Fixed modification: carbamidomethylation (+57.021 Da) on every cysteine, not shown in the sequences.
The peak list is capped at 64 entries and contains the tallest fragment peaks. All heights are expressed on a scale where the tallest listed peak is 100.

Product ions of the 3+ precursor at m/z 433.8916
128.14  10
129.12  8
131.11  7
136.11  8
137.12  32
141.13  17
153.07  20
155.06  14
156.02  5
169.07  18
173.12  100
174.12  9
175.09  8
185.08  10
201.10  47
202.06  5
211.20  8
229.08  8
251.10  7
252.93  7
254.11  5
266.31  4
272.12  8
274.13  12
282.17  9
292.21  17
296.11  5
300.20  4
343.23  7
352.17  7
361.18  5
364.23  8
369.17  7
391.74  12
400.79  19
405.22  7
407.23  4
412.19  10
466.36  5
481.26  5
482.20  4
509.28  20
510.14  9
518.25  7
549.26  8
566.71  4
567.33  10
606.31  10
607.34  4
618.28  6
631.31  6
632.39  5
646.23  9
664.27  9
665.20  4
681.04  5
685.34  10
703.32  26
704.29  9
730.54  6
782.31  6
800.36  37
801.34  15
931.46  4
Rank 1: TVAPMPPAQDHK[Label:13C(6)15N(2)] (firm)
Matched intensity: 55%
Species: Homo sapiens
Observed mass: 1298.653 Da
Order not shown by the fragments: T1-V2, A8-Q9
Assignments:
  137.12 y1-H2O
  155.06 y1
  173.12 a2
  185.08 b4++
  201.10 b2
  272.12 b3
  274.13 y2-H2O
  292.21 y2
  369.17 b4
  391.74 y7-H2O++
  400.79 y7++
  407.23 y3
  466.36 y8++
  518.25 y4-NH3
  606.31 y5
  607.34 y5 M+1
  685.34 y6-H2O
  703.32 y6
  704.29 y6 M+1
  800.36 y7
  801.34 y7 M+1
  931.46 y8

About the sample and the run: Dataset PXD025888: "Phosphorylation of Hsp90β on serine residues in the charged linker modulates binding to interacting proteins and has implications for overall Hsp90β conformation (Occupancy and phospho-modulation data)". Species: Homo sapiens. MS instrument: Orbitrap Fusion. MS2 resolution: low (0.5 m/z tolerance).